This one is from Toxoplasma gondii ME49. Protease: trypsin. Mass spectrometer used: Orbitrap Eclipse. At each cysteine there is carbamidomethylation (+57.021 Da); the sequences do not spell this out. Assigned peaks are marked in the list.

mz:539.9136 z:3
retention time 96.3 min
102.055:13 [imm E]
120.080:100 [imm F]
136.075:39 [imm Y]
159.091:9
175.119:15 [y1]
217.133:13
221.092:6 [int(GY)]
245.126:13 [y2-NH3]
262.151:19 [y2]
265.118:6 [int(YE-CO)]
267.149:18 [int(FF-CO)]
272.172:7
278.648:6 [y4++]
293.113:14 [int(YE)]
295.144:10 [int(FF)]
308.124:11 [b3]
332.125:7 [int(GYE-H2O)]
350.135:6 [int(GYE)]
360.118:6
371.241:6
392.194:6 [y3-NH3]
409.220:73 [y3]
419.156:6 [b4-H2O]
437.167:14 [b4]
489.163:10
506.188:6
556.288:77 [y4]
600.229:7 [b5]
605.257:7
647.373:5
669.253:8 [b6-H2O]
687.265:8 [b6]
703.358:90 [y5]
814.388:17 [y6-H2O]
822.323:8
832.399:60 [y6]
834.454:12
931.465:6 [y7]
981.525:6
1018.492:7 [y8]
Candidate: SGYEYSVEFFFSR (0.99)
PTMs: none
Molecular formula: C77H100N16O23
Intensity explained: 87%
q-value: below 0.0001
Precursor neutral mass: 1616.719 Da